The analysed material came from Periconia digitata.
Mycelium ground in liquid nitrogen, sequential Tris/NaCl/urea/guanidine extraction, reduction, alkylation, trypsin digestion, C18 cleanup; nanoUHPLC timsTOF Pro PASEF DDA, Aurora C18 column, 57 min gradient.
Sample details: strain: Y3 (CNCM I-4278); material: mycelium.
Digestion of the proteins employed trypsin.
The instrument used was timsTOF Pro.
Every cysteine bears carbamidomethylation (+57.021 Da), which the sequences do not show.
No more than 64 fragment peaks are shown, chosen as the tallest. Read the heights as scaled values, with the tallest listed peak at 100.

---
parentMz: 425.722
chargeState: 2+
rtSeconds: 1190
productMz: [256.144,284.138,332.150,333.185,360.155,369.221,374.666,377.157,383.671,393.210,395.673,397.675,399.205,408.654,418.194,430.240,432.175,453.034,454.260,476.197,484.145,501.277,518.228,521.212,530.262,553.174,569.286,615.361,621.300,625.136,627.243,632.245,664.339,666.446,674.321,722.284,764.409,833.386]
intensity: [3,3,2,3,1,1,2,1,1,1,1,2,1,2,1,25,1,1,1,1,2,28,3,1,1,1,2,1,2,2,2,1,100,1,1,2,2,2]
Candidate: SVYAPWK
Confidence in the match: fair
Labelled peaks:
internal PW-CO 256.144
internal PW 284.138
y3 430.240
y4 501.277
y5 664.339